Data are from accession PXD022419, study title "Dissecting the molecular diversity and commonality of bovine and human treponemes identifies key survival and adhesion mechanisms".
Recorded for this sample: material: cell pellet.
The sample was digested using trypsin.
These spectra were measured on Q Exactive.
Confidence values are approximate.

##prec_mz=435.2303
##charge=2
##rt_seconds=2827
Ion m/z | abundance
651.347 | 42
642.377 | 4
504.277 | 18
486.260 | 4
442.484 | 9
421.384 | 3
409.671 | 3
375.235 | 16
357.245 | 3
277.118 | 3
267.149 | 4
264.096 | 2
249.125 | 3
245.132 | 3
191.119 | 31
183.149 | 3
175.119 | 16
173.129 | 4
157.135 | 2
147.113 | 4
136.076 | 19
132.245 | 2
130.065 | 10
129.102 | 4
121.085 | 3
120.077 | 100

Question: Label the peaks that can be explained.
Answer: 175.119 y1, 191.119 a2, 249.125 internal FE-CO, 277.118 internal FE, 375.235 y3, 486.260 y4-H2O, 504.277 y4, 651.347 y5

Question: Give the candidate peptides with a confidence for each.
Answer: {"AFFESIR": "98%"}

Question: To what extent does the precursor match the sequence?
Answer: Calculated m/z 435.2294 implies an error of +2.0 ppm.

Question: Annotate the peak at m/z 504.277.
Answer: m/z 504.277 is labelled y4, which refers to the last 4 residues (ESIR), charge 1+.